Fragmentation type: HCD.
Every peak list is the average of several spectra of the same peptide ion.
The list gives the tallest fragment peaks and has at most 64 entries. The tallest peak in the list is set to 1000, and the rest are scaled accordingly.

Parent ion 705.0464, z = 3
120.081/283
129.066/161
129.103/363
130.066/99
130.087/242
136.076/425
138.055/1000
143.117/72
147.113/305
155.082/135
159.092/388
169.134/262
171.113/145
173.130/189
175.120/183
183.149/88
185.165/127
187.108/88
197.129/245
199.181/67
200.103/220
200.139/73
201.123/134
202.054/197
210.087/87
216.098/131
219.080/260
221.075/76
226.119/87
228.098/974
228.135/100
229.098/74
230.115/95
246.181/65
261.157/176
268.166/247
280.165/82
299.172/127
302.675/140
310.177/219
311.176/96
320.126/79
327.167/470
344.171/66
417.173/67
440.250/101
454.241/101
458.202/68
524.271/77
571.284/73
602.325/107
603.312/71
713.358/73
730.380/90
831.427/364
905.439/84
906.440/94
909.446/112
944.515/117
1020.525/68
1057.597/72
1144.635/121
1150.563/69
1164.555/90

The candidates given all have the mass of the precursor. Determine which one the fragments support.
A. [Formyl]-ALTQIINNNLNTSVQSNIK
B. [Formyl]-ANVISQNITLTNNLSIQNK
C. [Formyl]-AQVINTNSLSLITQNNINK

(C)
Count the b and y ions that match: 1 for A, 3 for B and 11 for C.

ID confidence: firm, 99%
Fragment matches: 147.113 is y1 | 261.157 is y2 | 602.325 is y5 | 730.380 is y6 | 831.427 is y7 | 944.515 is y8 | 1057.597 is y9 | 1144.635 is y10 | 228.098 is b2 | 327.167 is b3 | 440.250 is b4 | 129.103 is y1-H2O | 130.087 is y1-NH3 | 713.358 is y6-NH3 | 210.087 is b2-H2O | 200.103 is a2 | 299.172 is a3 | 417.173 is int NTNS | 458.202 is int TQNN | 229.098 is b2 iso1